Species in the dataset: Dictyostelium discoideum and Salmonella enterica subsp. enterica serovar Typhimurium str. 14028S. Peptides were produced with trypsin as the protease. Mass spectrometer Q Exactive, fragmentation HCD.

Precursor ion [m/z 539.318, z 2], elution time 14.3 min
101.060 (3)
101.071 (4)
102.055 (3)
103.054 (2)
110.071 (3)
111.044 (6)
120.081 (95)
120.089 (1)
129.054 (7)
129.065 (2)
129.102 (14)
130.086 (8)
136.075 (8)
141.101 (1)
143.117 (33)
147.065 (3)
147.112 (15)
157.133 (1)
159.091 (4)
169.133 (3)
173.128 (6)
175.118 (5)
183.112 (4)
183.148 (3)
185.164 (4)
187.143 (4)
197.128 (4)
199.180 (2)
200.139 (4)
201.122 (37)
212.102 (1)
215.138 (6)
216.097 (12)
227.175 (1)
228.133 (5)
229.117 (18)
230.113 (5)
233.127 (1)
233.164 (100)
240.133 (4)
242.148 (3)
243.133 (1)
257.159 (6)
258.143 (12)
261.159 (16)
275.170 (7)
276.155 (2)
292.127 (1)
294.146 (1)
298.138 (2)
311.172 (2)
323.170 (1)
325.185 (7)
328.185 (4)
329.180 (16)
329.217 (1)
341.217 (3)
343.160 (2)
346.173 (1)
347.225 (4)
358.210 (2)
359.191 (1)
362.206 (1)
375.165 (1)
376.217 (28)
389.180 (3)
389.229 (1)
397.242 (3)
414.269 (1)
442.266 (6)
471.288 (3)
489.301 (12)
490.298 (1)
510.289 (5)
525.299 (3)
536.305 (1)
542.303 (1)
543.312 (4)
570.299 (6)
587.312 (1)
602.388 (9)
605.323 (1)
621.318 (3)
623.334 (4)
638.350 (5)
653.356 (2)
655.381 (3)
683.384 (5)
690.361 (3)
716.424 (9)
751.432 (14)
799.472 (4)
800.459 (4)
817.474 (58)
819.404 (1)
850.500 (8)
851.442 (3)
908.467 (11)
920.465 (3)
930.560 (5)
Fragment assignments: 101.071 is Q immonium | 120.081 is F immonium | 129.102 is y1-H2O | 130.086 is y1-NH3 | 147.112 is y1 | 187.143 is internal-IT-CO | 197.128 is internal-IT-H2O | 199.180 is internal-LL-CO | 200.139 is internal-NL-CO | 212.102 is internal-TQ-H2O | 215.138 is internal-IT | 216.097 is internal-TN | 227.175 is internal-LL | 228.133 is internal-NL | 230.113 is internal-TQ | 233.164 is a2 | 257.159 is y2-H2O | 258.143 is y2-NH3 | 261.159 is b2 | 275.170 is y2 | 311.172 is internal-ITN-H2O | 329.180 is internal-ITN | 341.217 is internal-NLL | 358.210 is y3-H2O | 359.191 is y3-NH3 | 362.206 is b3 | 376.217 is y3 | 442.266 is internal-ITNL | 471.288 is y4-H2O | 489.301 is y4 | 602.388 is y5 | 716.424 is y6 | 817.474 is y7 | 930.560 is y8
Candidate: FITNLLTQK (prob. 99%)
Formula: C50H84N12O14; Calculated monoisotopic mass: 1076.6230 Da; Backbone bonds with an ion: 8 of 8; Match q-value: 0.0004; Source protein: Protein CARMIL (carmil, Q95VZ3); Protein's organism: Dictyostelium discoideum